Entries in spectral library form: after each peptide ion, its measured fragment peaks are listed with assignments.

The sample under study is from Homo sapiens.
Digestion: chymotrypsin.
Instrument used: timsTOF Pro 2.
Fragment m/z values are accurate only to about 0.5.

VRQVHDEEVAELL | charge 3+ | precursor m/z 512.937
245.22[73] [y2];415.56[41];432.75[120] [b7++];433.25[79];483.77[80];
497.27[553] [b8++];497.77[220];498.77[50];532.80[135];536.84[40];
537.80[49];539.35[63];546.80[499] [b9++];547.30[451];547.80[52];
551.84[44];560.34[44];560.84[59];582.32[765] [b10++];582.82[375];
583.32[251];595.82[40];597.86[59];608.87[48];620.37[52] [b5];
621.85[111];622.85[140];632.84[169];633.34[43];638.81[47];
646.83[999] [b11++];647.33[766];647.84[302];648.33[75];665.41[47];
680.36[43];693.39[42];694.86[54];703.37[125] [b12++];761.37[40]
ID confidence: 99%

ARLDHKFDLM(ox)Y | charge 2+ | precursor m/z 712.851
265.15[64];329.15[91] [y2];456.28[303] [b4];456.30[69];492.29[130] [b8++];
492.78[65];526.28[66];534.83[109];548.83[197] [b9++];549.33[112];
552.81[67];576.34[148] [b5-NH3];590.34[516] [y9-H2O++];590.84[124];593.34[138] [b5];
594.34[91];596.34[89];596.85[69];613.83[87];622.34[554] [b10++];
622.84[545];623.34[274];630.34[78];631.84[108];647.37[105];
672.37[206];680.87[999];681.37[867];681.88[270];703.86[331] [parent-H2O++];
703.93[73];704.37[250];704.86[97];721.42[424] [b6];868.49[144] [b7];
969.44[74] [y7];974.51[95];983.50[236] [b8];984.50[98] [b8 13C];1096.58[112] [b9]
ID confidence: 99%

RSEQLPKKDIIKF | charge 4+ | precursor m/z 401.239
244.17[74] [b2];294.21[120] [y2];334.26[90];372.73[70];373.22[724] [b3];
390.24[340] [y3-NH3];392.25[72];412.30[134];412.81[190];446.82[72];
457.28[86];469.30[234];473.27[92] [a4];475.31[85] [b8-H2O++];484.31[72];
485.34[72];486.33[85];488.28[108];494.84[186] [y8++];501.27[999] [b4];
502.27[332] [b4 13C];506.27[71];528.35[102];541.82[122] [b9++];542.33[71];
561.34[83];582.38[125];586.35[125] [a5];597.32[72] [b5-NH3];598.42[88] [b10++];
599.37[106];614.35[137] [b5];655.42[74];667.47[87];672.37[71];
695.46[275];696.47[102];703.39[95];763.48[78] [y6];764.49[96]
ID confidence: 99%